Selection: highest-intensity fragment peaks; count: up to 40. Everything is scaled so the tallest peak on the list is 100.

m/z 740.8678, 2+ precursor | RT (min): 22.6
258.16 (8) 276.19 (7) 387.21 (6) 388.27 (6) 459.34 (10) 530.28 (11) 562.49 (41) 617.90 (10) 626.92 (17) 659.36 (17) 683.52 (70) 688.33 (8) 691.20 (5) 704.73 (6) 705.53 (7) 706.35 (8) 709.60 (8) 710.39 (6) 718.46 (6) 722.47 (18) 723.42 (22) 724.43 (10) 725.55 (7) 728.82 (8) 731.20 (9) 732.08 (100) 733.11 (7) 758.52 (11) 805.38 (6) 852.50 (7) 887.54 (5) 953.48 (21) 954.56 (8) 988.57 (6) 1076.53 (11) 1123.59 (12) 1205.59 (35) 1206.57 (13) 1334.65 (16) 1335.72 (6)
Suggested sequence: DLEGLTQRYEEK
Assignment confidence: high, 99%
Precursor mass error: +0.3 ppm
Matched intensity: 66%
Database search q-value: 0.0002
Source protein: Myosin-9 (MYH9, F6X485)
Protein's organism: Equus caballus
Measured neutral mass: 1479.721 Da
Order not fixed by the main ion series: G4-L5, Q7-Y9
Peak identities:
258.16 (8) [y2-H2O] 276.19 (7) [y2] 387.21 (6) [none] 388.27 (6) [y3-NH3] 459.34 (10) [none] 530.28 (11) [none] 562.49 (41) [y9^2+] 617.90 (10) [y10-H2O^2+] 626.92 (17) [y10^2+] 659.36 (17) [none] 683.52 (70) [y11^2+] 688.33 (8) [none] 691.20 (5) [none] 704.73 (6) [none] 705.53 (7) [none] 706.35 (8) [y5-H2O] 709.60 (8) [none] 710.39 (6) [none] 718.46 (6) [none] 722.47 (18) [none] 723.42 (22) [none] 724.43 (10) [none] 725.55 (7) [none] 728.82 (8) [none] 731.20 (9) [none] 732.08 (100) [p-H2O^2+] 733.11 (7) [none] 758.52 (11) [none] 805.38 (6) [none] 852.50 (7) [y6] 887.54 (5) [none] 953.48 (21) [y7] 954.56 (8) [y7 isotope] 988.57 (6) [none] 1076.53 (11) [b9] 1123.59 (12) [y9] 1205.59 (35) [b10] 1206.57 (13) [b10 isotope] 1334.65 (16) [b11] 1335.72 (6) [b11 isotope]

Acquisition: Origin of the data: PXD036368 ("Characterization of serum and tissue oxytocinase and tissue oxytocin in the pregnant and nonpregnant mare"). organism=Equus caballus. Protease: trypsin. Instrument | Orbitrap Fusion. MS2 resolution: low (0.5 m/z tolerance).